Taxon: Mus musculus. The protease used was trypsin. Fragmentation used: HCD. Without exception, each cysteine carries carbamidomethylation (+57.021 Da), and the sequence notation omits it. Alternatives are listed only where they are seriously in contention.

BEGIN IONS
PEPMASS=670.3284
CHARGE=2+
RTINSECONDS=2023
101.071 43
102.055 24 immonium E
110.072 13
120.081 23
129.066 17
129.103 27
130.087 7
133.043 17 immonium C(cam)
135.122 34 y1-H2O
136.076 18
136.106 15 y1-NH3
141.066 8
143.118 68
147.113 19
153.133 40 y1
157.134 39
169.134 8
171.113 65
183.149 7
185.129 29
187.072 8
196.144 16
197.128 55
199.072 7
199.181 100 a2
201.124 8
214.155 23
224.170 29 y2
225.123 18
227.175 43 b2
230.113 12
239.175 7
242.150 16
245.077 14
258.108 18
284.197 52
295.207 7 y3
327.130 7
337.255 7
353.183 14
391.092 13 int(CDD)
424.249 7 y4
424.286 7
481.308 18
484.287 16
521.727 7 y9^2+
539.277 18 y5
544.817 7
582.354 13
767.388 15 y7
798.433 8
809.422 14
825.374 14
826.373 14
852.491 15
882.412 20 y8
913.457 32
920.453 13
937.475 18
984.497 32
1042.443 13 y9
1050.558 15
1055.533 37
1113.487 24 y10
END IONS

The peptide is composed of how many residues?
Peptide length = 12 residues.

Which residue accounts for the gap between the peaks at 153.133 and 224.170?
Peak-to-peak difference 71.037; matches alanine (A), residue mass 71.037.

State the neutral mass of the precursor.
The m/z less the proton mass (1.00728), all multiplied by 2, is 1338.642 Da.

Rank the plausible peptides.
ILACDDLDEAAK(+6.02)
Probability: 99%

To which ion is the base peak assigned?
m/z 199.181 corresponds to a2, i.e. the first 2 residues (IL), charge 1+, minus CO.

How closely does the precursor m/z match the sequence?
m/z (calc) = 670.3289; error = -0.8 ppm.

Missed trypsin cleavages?
None were missed.